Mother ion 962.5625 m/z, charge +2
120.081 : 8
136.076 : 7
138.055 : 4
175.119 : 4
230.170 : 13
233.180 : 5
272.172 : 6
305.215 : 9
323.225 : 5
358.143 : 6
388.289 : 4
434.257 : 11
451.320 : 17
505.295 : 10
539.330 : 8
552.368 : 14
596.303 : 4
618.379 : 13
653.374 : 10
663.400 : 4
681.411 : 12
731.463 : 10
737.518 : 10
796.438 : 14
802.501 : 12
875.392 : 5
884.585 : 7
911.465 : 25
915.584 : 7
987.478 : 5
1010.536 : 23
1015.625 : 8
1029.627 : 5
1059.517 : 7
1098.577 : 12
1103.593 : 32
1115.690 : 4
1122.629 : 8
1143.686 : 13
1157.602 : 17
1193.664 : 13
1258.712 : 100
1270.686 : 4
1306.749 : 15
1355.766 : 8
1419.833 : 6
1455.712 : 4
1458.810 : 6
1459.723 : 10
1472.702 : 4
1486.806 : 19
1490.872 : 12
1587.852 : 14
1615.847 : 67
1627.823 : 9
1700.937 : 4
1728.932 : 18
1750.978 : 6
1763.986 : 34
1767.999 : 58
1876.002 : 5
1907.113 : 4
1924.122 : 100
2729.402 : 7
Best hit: (+304.21)-EAILALNIENPGIPR
Probability correct: 99%
Elemental formula: C80[13C]7H147N21[15N]2O25 | Theoretical neutral mass: 1923.1114 Da | From protein: Semaphorin-4A (Sema4a, A6J676) | Observed mass: 1923.110 Da | Residues whose order the peaks leave open: I8-E9, P11-I13
Peaks accounted for: 175.119 -> y1, 272.172 -> y2, 539.330 -> y5, 653.374 -> y6, 1122.629 -> y10, 1193.664 -> y11, 1306.749 -> y12, 1419.833 -> y13, 1490.872 -> y14, 434.257 -> b1, 505.295 -> b2, 618.379 -> b3, 731.463 -> b4, 802.501 -> b5, 915.584 -> b6, 1029.627 -> b7, 1924.122 -> parent, 305.215 -> tag ion
Likely interfering peptide: (+304.21)-K(+304.21)FMQDPMEIFVDDETK(+304.21) (3+, m/z 962.51): 451.320 -> y1, 552.368 -> y2, 681.411 -> y3, 796.438 -> y4, 884.585 -> b2, 911.465 -> y5, 1010.536 -> y6, 1015.625 -> b3, 1143.686 -> b4, 1157.602 -> y7, 1258.712 -> b5, 1270.686 -> y8, 1355.766 -> b6, 1486.806 -> b7, 1615.847 -> b8, 1627.823 -> y11, 1728.932 -> b9, 1876.002 -> b10

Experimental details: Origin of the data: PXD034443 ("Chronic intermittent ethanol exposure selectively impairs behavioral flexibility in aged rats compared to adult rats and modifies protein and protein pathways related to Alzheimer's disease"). The sample under study is from Rattus norvegicus. The digesting enzyme was trypsin. Acquisition was done on Q Exactive HF.